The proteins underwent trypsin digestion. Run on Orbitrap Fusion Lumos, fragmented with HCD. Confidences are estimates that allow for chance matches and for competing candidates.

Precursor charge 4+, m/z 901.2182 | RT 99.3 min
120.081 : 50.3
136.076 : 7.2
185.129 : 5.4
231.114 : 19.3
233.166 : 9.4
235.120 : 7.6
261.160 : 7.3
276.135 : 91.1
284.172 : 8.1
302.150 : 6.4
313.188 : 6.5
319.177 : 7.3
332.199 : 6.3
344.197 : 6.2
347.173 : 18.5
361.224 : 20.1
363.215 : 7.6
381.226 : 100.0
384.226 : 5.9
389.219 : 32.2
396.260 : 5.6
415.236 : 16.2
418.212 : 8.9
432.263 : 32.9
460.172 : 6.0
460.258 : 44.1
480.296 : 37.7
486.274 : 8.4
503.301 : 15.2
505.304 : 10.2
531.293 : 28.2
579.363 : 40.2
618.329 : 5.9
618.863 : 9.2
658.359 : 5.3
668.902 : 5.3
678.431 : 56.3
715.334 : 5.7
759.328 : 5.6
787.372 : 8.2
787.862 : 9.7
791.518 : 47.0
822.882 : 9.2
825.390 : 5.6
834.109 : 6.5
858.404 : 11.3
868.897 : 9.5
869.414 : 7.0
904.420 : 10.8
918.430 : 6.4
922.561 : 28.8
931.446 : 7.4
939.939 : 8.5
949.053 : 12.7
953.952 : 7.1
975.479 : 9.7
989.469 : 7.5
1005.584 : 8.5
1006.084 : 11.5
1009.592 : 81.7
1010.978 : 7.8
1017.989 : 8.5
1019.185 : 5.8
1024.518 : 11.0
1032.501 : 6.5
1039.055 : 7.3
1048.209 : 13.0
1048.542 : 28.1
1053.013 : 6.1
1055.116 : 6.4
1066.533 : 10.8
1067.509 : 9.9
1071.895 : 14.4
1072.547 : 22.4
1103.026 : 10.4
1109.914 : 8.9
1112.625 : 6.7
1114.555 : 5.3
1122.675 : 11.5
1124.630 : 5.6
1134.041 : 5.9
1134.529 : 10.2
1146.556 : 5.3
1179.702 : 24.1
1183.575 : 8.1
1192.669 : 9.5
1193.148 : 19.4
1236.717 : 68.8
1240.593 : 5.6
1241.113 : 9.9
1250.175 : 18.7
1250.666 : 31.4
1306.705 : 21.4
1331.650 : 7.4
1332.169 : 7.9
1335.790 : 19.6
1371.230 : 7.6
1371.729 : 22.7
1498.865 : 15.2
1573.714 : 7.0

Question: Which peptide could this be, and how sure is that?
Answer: GAFLAASDQELDC[Carbamidomethyl]DVLRLEYVGGISMLVVVPHK (very strong)

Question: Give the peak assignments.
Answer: immonium F 120.081, immonium Y 136.076, LA internal 185.129, FL-CO internal 233.166, PH internal 235.120, FL internal 261.160, b(3)+ 276.135, y(2)+ 284.172, AFL internal 332.199, a(4)+ 361.224, y(3)-H2O+ 363.215, y(3)+ 381.226, b(4)+ 389.219, y(7)++ 396.260, a(5)+ 432.263, SDQE internal 460.172, b(5)+ 460.258, y(4)+ 480.296, a(6)+ 503.301, y(9)++ 505.304, b(6)+ 531.293, y(5)+ 579.363, b(7)+ 618.329, y(12)++ 618.863, y(6)+ 678.431, b(8)-H2O+ 715.334, y(7)+ 791.518, y(8)+ 922.561, b(17)++ 931.446, y(17)++ 949.053, y(18)++ 1005.584, y(18)++ isotope 1006.084, y(9)+ 1009.592, y(27)+++ 1024.518, y(28)+++ 1048.209, y(28)+++ isotope 1048.542, y(19)++ 1055.116, y(29)+++ 1071.895, y(20)++ 1112.625, y(10)+ 1122.675, b(20)++ 1134.041, y(11)+ 1179.702, b(21)++ 1183.575, y(12)+ 1236.717, b(23)++ 1240.593, y(22)++ 1250.175, y(22)++ isotope 1250.666, y(23)++ 1306.705, b(25)-H2O++ 1331.650, y(13)+ 1335.790, y(24)++ 1371.230, y(24)++ isotope 1371.729, y(14)+ 1498.865

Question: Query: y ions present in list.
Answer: y2, y3, y4, y5, y6, y7, y8, y9, y10, y11, y12, y13, y14, y17, y18, y19, y20, y22, y23, y24, y27, y28 and y29.

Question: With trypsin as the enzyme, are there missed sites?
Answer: Missed after R17; count 1.

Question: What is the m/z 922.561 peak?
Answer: The ion at m/z 922.561 is y(8)+, corresponding to the last 8 residues (MLVVVPHK), charge 1+.